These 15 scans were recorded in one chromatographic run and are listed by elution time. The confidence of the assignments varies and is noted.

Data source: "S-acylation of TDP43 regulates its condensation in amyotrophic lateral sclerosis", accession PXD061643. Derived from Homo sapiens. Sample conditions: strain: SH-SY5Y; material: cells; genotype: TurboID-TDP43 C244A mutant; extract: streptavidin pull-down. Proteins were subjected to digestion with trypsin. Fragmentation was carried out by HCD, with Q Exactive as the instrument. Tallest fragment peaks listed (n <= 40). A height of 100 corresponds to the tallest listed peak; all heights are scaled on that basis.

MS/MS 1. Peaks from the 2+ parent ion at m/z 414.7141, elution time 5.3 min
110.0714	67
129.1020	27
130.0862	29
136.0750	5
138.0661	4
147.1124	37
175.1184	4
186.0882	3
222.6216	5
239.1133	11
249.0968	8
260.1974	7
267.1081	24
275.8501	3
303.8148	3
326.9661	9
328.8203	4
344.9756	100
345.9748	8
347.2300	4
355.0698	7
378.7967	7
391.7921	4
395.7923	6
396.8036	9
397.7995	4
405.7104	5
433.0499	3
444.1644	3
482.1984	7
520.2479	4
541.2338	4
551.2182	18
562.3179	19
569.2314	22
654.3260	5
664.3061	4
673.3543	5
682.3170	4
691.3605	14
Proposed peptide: HESGASIK
Estimated probability: 0.99
Alternative assignments: none close
Mods: none; Explained intensity: 61%; Source protein: Heterogeneous nuclear ribonucleoprotein K (HNRNPK, P61978)
Interpreted peaks:
ion	m/z
Imm-H	110.07
y(1)-H2O	129.10
y(1)-NH3	130.09
y(1)	147.11
a(2)	239.11
b(2)-H2O	249.10
y(2)	260.20
b(2)	267.11
y(3)	347.23
precursor-H2O++	405.71
b(5)	482.20
a(6)	541.23
b(6)-H2O	551.22
y(6)	562.32
b(6)	569.23
b(7)-H2O	664.31
y(7)-H2O	673.35
b(7)	682.32
y(7)	691.36

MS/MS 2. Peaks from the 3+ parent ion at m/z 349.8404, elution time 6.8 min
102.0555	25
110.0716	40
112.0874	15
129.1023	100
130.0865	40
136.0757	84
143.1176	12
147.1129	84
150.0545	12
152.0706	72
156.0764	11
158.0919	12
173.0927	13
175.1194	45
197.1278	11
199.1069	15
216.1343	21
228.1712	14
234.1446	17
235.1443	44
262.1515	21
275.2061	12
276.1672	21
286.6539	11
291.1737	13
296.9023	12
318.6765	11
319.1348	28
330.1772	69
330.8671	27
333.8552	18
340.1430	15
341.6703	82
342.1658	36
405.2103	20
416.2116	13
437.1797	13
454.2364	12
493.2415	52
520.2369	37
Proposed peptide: KSEAPSGESR
Estimated probability: 0.90
Alternative assignments: none close
Mods: none; Explained intensity: 15%
Interpreted peaks:
ion	m/z
Imm-E	102.06
Imm-R-NH3	112.09
y(1)-NH3	158.09
b(3)++	173.09
y(1)	175.12
b(2)-NH3	199.11
b(2)	216.13
y(2)	262.15
b(4)	416.21

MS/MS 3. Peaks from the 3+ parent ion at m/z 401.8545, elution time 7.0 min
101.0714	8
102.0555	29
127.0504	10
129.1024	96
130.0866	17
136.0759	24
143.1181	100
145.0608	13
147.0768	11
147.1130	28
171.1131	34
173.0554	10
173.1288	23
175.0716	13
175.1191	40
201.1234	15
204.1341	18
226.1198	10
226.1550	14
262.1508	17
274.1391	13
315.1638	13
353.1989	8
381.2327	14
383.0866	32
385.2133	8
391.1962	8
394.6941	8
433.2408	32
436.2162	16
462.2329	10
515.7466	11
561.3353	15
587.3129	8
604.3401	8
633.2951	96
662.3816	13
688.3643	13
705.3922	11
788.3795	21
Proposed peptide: DGDKPEETQGK
Estimated probability: 0.99
Alternative assignments: none close
Mods: none; Explained intensity: 33%; Source protein: Neutral alpha-glucosidase AB (GANAB, Q14697)
Interpreted peaks:
ion	m/z
Imm-Q	101.07
Imm-E	102.06
y(1)-H2O	129.10
y(1)-NH3	130.09
a(2)	145.06
y(1)	147.11
b(2)	173.06
y(2)	204.13
y(3)-NH3	315.16
y(7)++	394.69
y(4)	433.24
y(7)	788.38

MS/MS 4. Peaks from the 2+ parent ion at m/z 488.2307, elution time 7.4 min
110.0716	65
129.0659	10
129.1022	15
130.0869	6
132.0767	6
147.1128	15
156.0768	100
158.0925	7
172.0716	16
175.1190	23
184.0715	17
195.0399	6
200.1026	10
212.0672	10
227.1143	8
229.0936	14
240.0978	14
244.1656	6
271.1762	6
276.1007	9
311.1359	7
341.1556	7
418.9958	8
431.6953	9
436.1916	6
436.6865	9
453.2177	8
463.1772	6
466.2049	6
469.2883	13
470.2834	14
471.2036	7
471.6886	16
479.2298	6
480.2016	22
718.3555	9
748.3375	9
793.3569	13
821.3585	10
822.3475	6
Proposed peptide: EQAAEHYK
Estimated probability: 0.90
Alternative assignments: none close
Mods: none; Explained intensity: 25%; Source protein: Nuclear mitotic apparatus protein 1 (NUMA1, Q14980)
Interpreted peaks:
ion	m/z
Imm-H	110.07
y(1)-H2O	129.10
y(1)-NH3	130.09
y(1)	147.11
b(2)-H2O	240.10
b(3)-H2O	311.14
precursor-H2O++	479.23
y(6)	718.36

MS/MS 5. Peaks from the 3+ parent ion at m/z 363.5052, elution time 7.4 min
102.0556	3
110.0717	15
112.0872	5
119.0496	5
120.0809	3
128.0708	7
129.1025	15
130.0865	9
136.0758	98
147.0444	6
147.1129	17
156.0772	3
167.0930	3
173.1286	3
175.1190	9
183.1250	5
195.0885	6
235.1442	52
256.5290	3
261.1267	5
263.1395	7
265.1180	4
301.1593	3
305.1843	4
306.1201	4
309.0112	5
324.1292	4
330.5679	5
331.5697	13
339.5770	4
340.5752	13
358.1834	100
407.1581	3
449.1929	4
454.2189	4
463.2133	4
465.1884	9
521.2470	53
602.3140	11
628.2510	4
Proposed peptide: YEGHPAEGTK
Estimated probability: 0.90
Alternative assignments: none close
Mods: none; Explained intensity: 36%; Source protein: YLP motif-containing protein 1 (YLPM1, P49750)
Interpreted peaks:
ion	m/z
Imm-E	102.06
Imm-H	110.07
y(1)-H2O	129.10
y(1)-NH3	130.09
Imm-Y	136.08
y(1)	147.11
a(2)	265.12
y(3)	305.18
int. EGH-H2O	306.12
int. EGH	324.13
y(9)-H2O++	454.22
y(9)++	463.21
y(6)	602.31

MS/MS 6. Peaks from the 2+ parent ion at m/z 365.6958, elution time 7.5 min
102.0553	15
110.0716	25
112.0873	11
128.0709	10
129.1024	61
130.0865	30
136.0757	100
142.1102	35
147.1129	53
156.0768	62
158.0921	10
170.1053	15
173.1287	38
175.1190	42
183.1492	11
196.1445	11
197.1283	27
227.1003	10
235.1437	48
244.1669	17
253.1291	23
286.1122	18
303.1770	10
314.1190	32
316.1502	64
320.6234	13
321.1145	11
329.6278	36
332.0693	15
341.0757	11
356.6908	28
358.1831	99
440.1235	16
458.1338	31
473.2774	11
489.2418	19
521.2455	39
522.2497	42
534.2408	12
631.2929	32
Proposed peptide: QLEGGAR
Estimated probability: 0.55
Alternative assignments: none close
Interpreted peaks:
ion	m/z
Imm-E	102.06
Imm-R-NH3	112.09
y(1)-NH3	158.09
y(1)	175.12
y(3)	303.18
precursor-H2O++	356.69
y(5)	489.24

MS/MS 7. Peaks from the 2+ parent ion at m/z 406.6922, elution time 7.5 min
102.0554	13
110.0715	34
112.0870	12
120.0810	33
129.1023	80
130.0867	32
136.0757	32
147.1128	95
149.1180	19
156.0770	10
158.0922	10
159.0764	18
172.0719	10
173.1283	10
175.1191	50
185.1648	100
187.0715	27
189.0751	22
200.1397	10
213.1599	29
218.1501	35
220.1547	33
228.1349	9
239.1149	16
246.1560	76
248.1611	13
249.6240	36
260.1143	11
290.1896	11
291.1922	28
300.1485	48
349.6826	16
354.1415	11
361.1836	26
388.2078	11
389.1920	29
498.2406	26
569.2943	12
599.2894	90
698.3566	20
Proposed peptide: NETGYTK
Estimated probability: 0.95
Alternative assignments: none close
Mods: none; Explained intensity: 23%; Source protein: E3 ubiquitin-protein ligase RBBP6 (RBBP6, Q7Z6E9)
Interpreted peaks:
ion	m/z
Imm-E	102.06
y(1)-H2O	129.10
y(1)-NH3	130.09
Imm-Y	136.08
y(1)	147.11
y(2)	248.16
y(5)	569.29

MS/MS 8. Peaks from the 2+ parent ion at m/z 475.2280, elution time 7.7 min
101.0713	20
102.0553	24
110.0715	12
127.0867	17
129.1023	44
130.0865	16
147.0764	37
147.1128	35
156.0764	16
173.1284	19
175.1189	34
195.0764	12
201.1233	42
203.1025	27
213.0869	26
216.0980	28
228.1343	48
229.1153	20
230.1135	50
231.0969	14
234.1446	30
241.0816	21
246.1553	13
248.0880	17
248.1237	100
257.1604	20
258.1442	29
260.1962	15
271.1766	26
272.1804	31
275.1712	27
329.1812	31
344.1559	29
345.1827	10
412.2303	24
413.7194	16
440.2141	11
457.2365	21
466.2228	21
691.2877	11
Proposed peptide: QEETVESK
Estimated probability: 0.90
Alternative assignments: none close
Mods: none; Explained intensity: 26%; Source protein: PHD finger protein 3 (PHF3, Q92576)
Interpreted peaks:
ion	m/z
a(1)	101.07
Imm-E	102.06
y(1)-H2O	129.10
y(1)-NH3	130.09
y(1)	147.11
a(2)	230.11
y(2)	234.14
b(2)-NH3	241.08
y(3)-H2O	345.18
precursor-H2O++	466.22

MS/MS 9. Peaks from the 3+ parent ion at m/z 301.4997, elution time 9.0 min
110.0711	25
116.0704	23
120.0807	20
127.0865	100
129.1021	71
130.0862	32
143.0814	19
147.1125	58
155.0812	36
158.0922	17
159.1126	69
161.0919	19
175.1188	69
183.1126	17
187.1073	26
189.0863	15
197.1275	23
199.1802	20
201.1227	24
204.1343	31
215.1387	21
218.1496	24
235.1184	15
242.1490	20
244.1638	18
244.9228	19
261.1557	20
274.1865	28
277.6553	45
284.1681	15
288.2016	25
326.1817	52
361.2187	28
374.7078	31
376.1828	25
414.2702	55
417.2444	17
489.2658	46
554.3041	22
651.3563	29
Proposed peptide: GPPPHELR
Estimated probability: 0.99
Alternative assignments: none close
Mods: none; Explained intensity: 37%; Source protein: Cleavage stimulation factor subunit 2 (CSTF2, P33240)
Interpreted peaks:
ion	m/z
Imm-H	110.07
a(2)	127.09
b(2)	155.08
y(1)-NH3	158.09
y(1)	175.12
y(4)++	277.66
y(2)	288.20
y(5)++	326.18
y(6)++	374.71
y(3)	417.24
y(4)	554.30
y(5)	651.36

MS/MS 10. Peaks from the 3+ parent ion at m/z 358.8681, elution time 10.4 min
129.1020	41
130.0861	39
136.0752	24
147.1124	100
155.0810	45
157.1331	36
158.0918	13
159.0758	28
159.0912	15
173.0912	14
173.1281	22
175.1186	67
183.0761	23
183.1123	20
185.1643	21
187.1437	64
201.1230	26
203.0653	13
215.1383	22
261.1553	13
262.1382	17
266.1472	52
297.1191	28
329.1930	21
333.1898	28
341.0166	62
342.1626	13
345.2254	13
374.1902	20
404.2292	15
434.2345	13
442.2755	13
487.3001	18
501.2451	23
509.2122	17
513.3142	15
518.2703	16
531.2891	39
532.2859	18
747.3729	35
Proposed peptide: TIIQDKSGGR
Estimated probability: 0.90
Alternative assignments: none close
Mods: none; Explained intensity: 20%; Source protein: Testis anion transporter 1 (SLC26A8, Q96RN1)
Interpreted peaks:
ion	m/z
y(1)-NH3	158.09
y(1)	175.12
a(2)	187.14
b(2)	215.14
y(7)++	374.19
y(7)	747.37

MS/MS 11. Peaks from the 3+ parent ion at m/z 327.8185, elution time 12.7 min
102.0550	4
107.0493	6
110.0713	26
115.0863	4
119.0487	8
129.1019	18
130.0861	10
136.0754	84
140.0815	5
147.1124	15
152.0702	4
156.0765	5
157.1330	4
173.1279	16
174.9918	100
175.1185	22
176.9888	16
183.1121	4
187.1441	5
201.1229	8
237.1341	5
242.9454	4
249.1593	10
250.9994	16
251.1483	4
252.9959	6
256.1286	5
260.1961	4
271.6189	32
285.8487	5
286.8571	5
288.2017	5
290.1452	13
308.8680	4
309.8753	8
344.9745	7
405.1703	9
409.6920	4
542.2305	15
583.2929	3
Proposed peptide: YYLHDDR
Estimated probability: 0.99
Alternative assignments: none close
Mods: none; Explained intensity: 39%; Source protein: Thyroid hormone receptor-associated protein 3 (THRAP3, Q9Y2W1)
Interpreted peaks:
ion	m/z
Imm-H	110.07
Imm-Y	136.08
y(1)	175.12
y(4)++	271.62
y(2)	290.15
y(3)	405.17
y(6)++	409.69
y(4)	542.23

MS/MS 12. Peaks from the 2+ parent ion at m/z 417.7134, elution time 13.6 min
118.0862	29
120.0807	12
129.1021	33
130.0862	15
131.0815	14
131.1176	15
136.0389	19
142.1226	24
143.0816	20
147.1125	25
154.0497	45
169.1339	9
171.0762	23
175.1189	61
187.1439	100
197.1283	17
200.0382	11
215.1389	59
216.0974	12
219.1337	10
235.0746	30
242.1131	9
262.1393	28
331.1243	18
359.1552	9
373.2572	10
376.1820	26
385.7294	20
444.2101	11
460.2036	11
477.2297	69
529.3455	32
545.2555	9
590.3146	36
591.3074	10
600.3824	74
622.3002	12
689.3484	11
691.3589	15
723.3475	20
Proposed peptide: KDSELDK
Estimated probability: 0.90
Alternative assignments: none close
Mods: none; Explained intensity: 12%; Source protein: Protein phosphatase 1B (PPM1B, O75688)
Interpreted peaks:
ion	m/z
y(1)-H2O	129.10
y(1)-NH3	130.09
y(1)	147.11
y(2)	262.14
b(4)	460.20
y(5)	591.31

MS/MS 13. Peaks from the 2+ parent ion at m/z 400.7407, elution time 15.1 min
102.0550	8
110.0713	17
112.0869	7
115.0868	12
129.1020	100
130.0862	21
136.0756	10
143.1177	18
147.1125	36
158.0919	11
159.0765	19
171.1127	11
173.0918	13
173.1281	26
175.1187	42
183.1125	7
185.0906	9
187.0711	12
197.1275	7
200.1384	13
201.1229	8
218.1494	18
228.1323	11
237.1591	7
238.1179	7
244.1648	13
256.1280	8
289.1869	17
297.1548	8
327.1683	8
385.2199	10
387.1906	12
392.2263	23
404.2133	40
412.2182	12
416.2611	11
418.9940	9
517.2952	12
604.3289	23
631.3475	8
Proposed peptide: RLDLAGR
Estimated probability: 0.55
Alternative assignments: RLDIAGR (0.10); RIDIAGR (0.10)
Mass alone cannot separate the I and L versions.
Interpreted peaks, taking the likeliest candidate:
ion	m/z
Imm-R-NH3	112.09
y(1)-NH3	158.09
y(1)	175.12
b(3)	385.22
precursor-NH3++	392.23
y(4)	416.26

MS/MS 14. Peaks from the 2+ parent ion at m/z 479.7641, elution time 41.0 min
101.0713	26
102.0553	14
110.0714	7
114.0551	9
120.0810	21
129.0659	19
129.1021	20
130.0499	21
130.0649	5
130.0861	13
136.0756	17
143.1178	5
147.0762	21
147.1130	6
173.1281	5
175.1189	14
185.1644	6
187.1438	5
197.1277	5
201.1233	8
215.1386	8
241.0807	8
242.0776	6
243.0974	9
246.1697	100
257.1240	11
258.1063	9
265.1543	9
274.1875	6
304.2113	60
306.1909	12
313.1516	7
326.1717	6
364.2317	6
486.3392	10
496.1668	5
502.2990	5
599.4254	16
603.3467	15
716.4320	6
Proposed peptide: [Acetyl]-AELTVEVR
Estimated probability: 0.90
Alternative assignments: none close
Mods: acetylation on the N-terminus; Explained intensity: 14%; Source protein: RNA-binding protein FXR1 (FXR1, P51114)
Interpreted peaks:
ion	m/z
Imm-E	102.06
b(1)	114.06
y(1)	175.12
b(2)	243.10
y(2)	274.19
y(4)	502.30
y(5)	603.35
y(6)	716.43

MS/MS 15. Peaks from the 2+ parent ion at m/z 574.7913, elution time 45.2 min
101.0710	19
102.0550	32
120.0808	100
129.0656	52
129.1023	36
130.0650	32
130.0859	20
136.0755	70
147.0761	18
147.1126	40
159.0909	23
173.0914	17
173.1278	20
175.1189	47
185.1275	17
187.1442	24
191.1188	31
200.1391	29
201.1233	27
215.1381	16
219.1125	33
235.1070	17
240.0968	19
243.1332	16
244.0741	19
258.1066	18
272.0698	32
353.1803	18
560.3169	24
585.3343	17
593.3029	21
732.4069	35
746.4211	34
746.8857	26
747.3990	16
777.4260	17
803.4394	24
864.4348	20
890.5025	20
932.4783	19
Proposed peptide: EC[Carbamidomethyl]LSVWNIK
Estimated probability: 0.90
Alternative assignments: none close
Mods: carbamidomethylation on C2; Explained intensity: 22%; Source protein: Nucleolar protein 11 (NOL11, Q9H8H0)
Interpreted peaks:
ion	m/z
a(1)	102.06
y(1)-H2O	129.10
y(1)-NH3	130.09
y(1)	147.11
Imm-W	159.09
b(2)-H2O	272.07
y(4)	560.32
y(6)	746.42